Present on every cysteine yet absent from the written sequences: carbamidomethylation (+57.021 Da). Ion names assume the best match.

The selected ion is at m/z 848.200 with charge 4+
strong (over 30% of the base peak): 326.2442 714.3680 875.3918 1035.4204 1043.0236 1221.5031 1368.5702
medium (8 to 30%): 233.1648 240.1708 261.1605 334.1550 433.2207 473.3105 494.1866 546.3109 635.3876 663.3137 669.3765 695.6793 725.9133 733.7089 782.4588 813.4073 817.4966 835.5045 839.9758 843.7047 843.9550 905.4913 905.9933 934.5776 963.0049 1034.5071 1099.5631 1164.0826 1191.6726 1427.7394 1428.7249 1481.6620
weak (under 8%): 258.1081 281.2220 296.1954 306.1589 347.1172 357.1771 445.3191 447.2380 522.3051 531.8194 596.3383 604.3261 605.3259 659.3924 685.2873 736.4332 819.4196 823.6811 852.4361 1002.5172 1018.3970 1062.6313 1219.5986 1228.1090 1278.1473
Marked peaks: 905.9933 [y14++], 604.3261 [y14+++], 733.7089 [y17+++], 819.4196 [y19+++], 1278.1473 [y20++], 852.4361 [y20+++], 1002.5172 [y24+++], 522.3051 [b5], 635.3876 [b6], 736.4332 [b7], 835.5045 [b8], 934.5776 [b9], 1062.6313 [b10], 531.8194 [b10++], 1191.6726 [b11], 596.3383 [b11++], 1219.5986 [y19-H2O++], 296.1954 [b3-H2O], 817.4966 [b8-H2O], 843.7047 [p-H2O++++], 357.1771 [internal VQE], 843.9550 [p-H2O++++ iso1]
Sequence: VTLAHLTVVQELCDM[+15.9949]DLLK[+42.0106]TPEHFPIRR
Estimated probability: 0.30
Alternative assignments: none in contention

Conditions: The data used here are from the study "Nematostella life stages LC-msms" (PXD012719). The sample derives from Nematostella vectensis. Cleavage enzyme: trypsin. Spectra were acquired by HCD fragmentation; the instrument was Q Exactive.